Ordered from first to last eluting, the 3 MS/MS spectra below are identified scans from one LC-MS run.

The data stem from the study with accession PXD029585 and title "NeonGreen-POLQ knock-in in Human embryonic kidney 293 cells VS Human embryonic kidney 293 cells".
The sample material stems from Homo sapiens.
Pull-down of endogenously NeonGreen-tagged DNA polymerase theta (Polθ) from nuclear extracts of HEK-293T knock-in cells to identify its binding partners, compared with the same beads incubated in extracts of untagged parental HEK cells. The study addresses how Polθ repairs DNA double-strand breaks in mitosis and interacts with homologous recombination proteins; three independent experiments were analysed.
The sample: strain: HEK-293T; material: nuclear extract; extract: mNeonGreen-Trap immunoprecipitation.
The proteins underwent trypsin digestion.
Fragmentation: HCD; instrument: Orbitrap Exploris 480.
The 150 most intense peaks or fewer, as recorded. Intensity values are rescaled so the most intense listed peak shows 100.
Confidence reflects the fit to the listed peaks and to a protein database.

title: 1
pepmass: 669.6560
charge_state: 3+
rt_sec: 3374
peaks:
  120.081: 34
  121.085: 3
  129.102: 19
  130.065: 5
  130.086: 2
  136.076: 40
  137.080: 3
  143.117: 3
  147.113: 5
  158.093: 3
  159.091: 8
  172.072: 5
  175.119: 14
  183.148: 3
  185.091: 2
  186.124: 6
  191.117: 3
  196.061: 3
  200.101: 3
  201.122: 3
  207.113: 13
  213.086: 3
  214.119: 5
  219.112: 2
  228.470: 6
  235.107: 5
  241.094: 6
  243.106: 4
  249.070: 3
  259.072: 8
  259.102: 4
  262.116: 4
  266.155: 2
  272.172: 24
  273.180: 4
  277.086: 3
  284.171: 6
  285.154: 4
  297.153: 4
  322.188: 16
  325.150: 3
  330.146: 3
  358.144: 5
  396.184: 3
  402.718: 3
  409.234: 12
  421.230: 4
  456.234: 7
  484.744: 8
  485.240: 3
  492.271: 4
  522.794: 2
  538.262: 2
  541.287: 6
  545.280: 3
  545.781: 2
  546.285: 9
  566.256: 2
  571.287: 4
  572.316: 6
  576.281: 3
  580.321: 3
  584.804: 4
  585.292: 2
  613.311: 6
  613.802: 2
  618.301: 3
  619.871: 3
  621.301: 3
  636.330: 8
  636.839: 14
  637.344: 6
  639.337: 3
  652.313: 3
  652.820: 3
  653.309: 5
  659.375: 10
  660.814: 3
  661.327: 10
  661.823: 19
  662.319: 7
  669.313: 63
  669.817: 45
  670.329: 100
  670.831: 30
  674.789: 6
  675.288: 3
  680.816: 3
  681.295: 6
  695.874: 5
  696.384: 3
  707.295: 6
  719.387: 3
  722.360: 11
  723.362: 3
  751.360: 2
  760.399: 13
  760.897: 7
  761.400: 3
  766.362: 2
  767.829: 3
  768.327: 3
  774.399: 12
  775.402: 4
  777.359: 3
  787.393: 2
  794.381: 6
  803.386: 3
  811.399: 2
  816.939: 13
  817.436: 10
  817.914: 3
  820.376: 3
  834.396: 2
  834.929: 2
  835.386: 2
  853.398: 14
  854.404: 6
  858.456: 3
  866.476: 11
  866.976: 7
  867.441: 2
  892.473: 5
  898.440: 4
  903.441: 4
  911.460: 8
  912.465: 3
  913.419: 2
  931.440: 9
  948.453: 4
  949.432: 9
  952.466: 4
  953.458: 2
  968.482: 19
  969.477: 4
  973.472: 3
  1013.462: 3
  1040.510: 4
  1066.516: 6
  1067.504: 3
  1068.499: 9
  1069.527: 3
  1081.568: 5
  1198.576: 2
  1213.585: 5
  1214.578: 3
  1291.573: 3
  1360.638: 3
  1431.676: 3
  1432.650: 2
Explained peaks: y1 +K 147.113 | y2 +H 284.171 | y3 +H 421.230 | y4 +A 492.271 | y5 +E 621.301 | y6 +T 722.360 | y7 +M 853.398 | y8 +V 952.466 | y9 +N 1066.516 | y10 +F 1213.585 | y11 +F 1360.638 | y11++ 680.816 | y12 +A 1431.676 | b2 +YA 235.107 | b5 +QNV 576.281 | b7 +AF 794.381 | y1-H2O 129.102 | y1-NH3 130.086 | y7-H2O 835.386 | b7-NH3 777.359 | a2 207.113 | internal NVA 285.154 | immonium F 120.081 | immonium Y 136.076 | immonium F isotope 121.085 | immonium Y isotope 137.080 | y6 isotope 723.362 | y7 isotope 854.404 | y10 isotope 1214.578
Call: YAQNVAFFNVMTEAHHK, 99%
PTMs: none | Calculated mass: 2005.9469 Da | Precursor neutral mass: 2005.946 Da | Stretches of unproven order: Y1-A2, Q3-V5

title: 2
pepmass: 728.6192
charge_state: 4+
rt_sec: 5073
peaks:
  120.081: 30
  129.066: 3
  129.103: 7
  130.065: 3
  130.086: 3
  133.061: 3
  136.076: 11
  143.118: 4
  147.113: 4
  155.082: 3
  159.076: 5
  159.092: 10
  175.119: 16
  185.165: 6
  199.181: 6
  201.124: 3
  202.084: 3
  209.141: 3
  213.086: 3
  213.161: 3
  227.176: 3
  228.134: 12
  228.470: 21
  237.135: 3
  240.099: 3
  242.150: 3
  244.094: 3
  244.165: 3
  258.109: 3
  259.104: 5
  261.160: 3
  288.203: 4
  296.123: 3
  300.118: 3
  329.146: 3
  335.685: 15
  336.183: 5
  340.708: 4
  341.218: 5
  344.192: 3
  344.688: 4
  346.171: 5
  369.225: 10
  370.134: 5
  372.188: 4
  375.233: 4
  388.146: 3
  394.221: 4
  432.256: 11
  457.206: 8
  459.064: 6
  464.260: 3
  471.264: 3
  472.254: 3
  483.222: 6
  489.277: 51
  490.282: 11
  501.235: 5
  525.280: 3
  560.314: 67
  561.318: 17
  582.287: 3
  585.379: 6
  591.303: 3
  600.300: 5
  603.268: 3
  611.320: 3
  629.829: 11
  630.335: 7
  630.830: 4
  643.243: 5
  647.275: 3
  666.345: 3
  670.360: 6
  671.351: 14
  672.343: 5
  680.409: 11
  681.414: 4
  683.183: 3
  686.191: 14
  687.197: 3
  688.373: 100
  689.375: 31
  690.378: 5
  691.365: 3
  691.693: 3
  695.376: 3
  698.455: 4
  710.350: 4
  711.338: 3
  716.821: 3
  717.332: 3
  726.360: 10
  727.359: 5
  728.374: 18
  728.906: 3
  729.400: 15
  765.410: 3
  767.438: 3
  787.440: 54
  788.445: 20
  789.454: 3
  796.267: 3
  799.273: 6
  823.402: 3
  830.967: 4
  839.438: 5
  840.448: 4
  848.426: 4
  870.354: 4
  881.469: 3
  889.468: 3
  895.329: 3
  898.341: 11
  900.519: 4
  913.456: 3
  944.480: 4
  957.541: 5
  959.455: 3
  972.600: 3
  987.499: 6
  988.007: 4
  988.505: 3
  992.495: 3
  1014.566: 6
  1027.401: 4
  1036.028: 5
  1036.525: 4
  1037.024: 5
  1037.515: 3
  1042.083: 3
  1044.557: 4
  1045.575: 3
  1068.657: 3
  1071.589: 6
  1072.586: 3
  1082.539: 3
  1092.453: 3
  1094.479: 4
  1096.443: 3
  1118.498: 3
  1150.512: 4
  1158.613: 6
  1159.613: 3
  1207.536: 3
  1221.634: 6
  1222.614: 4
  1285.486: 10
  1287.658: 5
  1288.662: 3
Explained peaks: y1 +R 175.119 | y3 +PP 369.225 | y6 +PTL 680.409 | y6++ 340.708 | y7 +S 767.438 | y8 +N 881.469 | y11 +PDQ 1221.634 | y11++ 611.320 | y21++ 1222.614 | b2 +TG 159.076 | b8 848.426 | b10 +PV 1044.557 | immonium F 120.081 | immonium W 159.092 | y6 isotope 681.414
Call: TGVPIGHWPVPESFWPDQNSPTLPPR, 90%
PTMs: none | Calculated mass: 2910.4453 Da | Precursor neutral mass: 2910.448 Da | Stretches of unproven order: T1-G2, V3-I5, G6-W8, P9-V10, P11-W15, P16-Q18, P21-L23

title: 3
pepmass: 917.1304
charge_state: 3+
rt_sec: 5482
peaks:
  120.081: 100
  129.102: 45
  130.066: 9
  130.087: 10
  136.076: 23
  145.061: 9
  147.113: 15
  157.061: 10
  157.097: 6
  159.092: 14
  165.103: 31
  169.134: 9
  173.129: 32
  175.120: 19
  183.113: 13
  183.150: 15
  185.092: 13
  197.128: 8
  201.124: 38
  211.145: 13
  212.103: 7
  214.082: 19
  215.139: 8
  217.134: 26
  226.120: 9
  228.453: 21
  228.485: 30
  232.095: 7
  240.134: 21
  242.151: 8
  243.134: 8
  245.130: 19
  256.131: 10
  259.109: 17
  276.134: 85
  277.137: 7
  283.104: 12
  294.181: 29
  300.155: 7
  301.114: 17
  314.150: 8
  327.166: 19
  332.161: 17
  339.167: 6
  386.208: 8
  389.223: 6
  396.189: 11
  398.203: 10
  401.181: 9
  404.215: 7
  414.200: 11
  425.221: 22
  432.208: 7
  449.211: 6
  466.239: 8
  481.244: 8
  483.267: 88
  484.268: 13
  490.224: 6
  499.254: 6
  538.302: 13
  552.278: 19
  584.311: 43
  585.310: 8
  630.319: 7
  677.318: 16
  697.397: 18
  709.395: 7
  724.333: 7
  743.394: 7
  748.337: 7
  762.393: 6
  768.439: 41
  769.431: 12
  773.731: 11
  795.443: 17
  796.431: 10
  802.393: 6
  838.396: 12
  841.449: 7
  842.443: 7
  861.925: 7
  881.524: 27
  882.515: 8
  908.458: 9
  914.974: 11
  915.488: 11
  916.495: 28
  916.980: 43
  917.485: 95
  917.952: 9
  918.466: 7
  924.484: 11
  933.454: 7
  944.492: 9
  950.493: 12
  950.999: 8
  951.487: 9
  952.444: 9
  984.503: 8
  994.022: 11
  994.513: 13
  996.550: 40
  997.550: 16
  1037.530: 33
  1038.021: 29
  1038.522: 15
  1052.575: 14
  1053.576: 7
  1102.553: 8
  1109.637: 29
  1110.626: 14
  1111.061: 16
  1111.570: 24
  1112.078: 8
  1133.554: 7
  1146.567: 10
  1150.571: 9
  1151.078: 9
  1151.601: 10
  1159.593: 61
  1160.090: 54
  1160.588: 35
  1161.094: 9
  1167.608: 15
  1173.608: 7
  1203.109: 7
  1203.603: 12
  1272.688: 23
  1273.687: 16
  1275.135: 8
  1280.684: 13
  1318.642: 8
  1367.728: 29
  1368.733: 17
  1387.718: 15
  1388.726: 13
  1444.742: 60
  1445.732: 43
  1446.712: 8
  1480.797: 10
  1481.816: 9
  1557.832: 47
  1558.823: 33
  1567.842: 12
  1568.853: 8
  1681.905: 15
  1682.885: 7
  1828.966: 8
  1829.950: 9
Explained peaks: y1 +K 147.113 | y2 +F 294.181 | y3 +M 425.221 | y4 +L 538.302 | y7 +SGL 795.443 | y8 +E 924.484 | y9 +K 1052.575 | y10 +D 1167.608 | y10++ 584.311 | y11 +L 1280.684 | y12 +S 1367.728 | y13 +L 1480.797 | y14 +S 1567.842 | y15 +N 1681.905 | y15++ 841.449 | y16 +F 1828.966 | y16++ 914.974 | y17++ +A 950.493 | y18++ +S 994.022 | y19++ +S 1037.530 | y20++ +F 1111.061 | y21++ +P 1159.593 | y22++ +S 1203.109 | y24++ +GS 1275.135 | y25++ +S 1318.642 | b2 +LS 201.124 | b5 +GSS 432.208 | y1-H2O 129.102 | y1-NH3 130.087 | y7-H2O++ 389.223 | y10-NH3 1150.571 | y20-NH3++ 1102.553 | b2-H2O 183.113 | b3-H2O 240.134 | b4-H2O 327.166 | b5-H2O 414.200 | a2 173.129 | a5 404.215 | internal SPF-H2O 314.150 | internal SPF 332.161 | immonium F 120.081 | y17++ isotope 950.999 | y9 isotope 1053.576 | y20++ isotope 1111.570 | y20++ 2nd isotope 1112.078 | y21++ isotope 1160.090 | y21++ 2nd isotope 1160.588 | y21++ 3rd isotope 1161.094 | y22++ isotope 1203.603 | y12 isotope 1368.733 | y14 isotope 1568.853
Call: LSGSSPFSSAFNSLSLDKESGLLMFK, 99%
PTMs: none | Calculated mass: 2748.3680 Da | Precursor neutral mass: 2748.369 Da | Stretches of unproven order: G3-S4, S20-L22